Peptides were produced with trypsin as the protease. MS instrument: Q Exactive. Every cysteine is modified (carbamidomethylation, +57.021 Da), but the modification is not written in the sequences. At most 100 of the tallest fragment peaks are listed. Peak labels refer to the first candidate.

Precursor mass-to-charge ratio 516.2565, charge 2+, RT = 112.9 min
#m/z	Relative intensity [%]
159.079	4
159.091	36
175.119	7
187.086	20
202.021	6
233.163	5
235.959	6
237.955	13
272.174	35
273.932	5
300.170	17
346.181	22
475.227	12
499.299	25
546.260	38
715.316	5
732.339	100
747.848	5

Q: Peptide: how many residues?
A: 8 residues in total.

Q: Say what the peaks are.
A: 175.119: y1, 346.181: y3, 475.227: y4, 546.260: y5, 732.339: y6, 300.170: b2, 715.316: y6-NH3, 272.174: a2, 159.091: immonium W

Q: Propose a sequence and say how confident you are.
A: LWWAEGNR [firm]

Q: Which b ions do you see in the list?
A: b2.

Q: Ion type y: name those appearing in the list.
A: y1, y3, y4, y5 and y6.

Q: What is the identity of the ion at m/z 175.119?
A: That's y1 at m/z 175.119, in other words the last residue (R), charge 1+.

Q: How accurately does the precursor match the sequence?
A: Calculated m/z: 516.2565; error: 0.0 ppm.